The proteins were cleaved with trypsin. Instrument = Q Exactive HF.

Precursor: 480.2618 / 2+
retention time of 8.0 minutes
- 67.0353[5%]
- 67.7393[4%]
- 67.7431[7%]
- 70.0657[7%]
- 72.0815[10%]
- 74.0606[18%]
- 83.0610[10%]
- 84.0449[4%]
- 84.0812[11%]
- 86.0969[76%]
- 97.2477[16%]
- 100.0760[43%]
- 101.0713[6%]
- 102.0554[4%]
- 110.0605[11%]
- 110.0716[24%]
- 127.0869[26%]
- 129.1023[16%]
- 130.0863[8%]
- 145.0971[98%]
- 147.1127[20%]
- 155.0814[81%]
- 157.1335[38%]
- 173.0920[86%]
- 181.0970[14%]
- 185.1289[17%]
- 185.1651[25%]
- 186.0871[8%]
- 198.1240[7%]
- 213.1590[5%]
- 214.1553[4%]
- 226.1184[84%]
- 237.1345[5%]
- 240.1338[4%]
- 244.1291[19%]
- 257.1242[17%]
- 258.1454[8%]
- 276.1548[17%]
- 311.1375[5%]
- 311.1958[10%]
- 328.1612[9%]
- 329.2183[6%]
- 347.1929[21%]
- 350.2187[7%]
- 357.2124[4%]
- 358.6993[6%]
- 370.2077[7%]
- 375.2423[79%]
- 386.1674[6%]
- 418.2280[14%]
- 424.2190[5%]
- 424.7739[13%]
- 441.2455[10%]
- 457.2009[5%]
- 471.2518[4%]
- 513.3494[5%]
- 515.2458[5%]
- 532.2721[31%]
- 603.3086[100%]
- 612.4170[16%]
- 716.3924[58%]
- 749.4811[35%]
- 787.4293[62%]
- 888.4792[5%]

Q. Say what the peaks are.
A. 603.3086 is y6 | 145.0971 is a2 | 173.0920 is b2 | 226.1184 is b3-H2O | 155.0814 is b2-H2O | 86.0969 is Imm-L/I | 787.4293 is y8 | 716.3924 is y7 | 157.1335 is AL-CO internal | 532.2721 is y5 | 347.1929 is y3 | 147.1127 is y1 | 244.1291 is b3 | 74.0606 is Imm-T | 185.1289 is AL internal | 257.1242 is ANA internal | 276.1548 is y2 | 129.1023 is y1-H2O | 418.2280 is y4 | 84.0812 is Imm-K-NH3 | 328.1612 is ANAA internal | 130.0863 is y1-NH3 | 186.0871 is AN internal | 258.1454 is y2-H2O | 370.2077 is ALAN internal | 358.6993 is y7 2+ | 329.2183 is a4 | 386.1674 is NAAE internal | 888.4792 is y9 | 515.2458 is y5-NH3 | 102.0554 is Imm-E | 471.2518 is precursor-H2O 2+ | 357.2124 is b4 | 84.0449 is Imm-E-H2O

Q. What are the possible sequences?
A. ATALANAAEK (almost certain, 99%)

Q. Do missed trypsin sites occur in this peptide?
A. No missed sites.

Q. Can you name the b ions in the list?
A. b2, b3 and b4.

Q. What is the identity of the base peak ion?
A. The signal at m/z 603.3086 is annotated y6: the last 6 residues (ANAAEK), charge 1+.

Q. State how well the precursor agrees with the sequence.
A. Calculation gives m/z 480.2615, hence an error of +0.7 ppm.